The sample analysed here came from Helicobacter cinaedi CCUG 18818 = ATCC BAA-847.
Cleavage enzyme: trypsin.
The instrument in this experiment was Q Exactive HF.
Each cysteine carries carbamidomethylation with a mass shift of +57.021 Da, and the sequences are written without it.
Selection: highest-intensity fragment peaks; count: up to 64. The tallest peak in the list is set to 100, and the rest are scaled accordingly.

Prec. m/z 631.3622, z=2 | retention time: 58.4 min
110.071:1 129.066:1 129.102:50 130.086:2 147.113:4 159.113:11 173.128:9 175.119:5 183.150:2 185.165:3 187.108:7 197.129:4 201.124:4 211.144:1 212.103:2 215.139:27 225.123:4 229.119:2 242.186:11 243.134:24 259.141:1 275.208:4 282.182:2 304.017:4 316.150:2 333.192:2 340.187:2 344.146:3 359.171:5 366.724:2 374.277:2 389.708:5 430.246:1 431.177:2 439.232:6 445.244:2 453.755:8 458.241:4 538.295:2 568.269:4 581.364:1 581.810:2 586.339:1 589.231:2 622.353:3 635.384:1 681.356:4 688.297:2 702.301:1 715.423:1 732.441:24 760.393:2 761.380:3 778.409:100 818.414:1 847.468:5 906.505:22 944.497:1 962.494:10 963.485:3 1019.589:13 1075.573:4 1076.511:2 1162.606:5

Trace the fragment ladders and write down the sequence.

Charge 2+ and m/z 631.3622 put the neutral mass of the precursor at 1260.710 Da.

y series read C-terminus first; origin at water plus a proton (19.018):
y1 175.119: +156.101 = R
y3 439.232: +264.113 = a gap consistent with T + Y
y4 568.269: +129.037 = E
y5 681.356: +113.087 = L/I
y6 778.409: +97.053 = P
y7 906.505: +128.096 = K
y8 1019.589: +113.084 = L/I
Remainder from the last y ion to MH+: 242.13 = a gap consistent with E + L/I, or K + N

The b ions, taken from the N-terminus, build up from a proton (1.007):
b2 243.134: +242.127 = a gap consistent with E + L/I, or K + N
b? 581.364: +338.230 = a stretch of undetermined residues

Partial sequence: <242.127>LKPLE<264.113>R. Any L could be I.

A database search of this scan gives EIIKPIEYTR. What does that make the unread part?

- EI: calculated 242.127, observed 242.127
- YT: calculated 264.111, observed 264.113
Calculated mass 1260.708 Da; observed 1260.710 Da.

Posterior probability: 99%
Interpreted peaks: 778.409 = y6, 215.139 = a2, 243.134 = b2, 906.505 = y7, 1019.589 = y8, 242.186 = IK internal, 453.755 = y7²⁺, 439.232 = y3, 175.119 = y1, 389.708 = y6²⁺, 568.269 = y4, 225.123 = b2-H2O, 681.356 = y5, 622.353 = prec-H2O²⁺, 761.380 = y6-NH3, 340.187 = PIE internal, 183.150 = PI-CO internal, 760.393 = y6-H2O, 445.244 = y7-NH3²⁺, 282.182 = b5-H2O²⁺, 259.141 = y2-NH3, 211.144 = PI internal, 581.364 = b5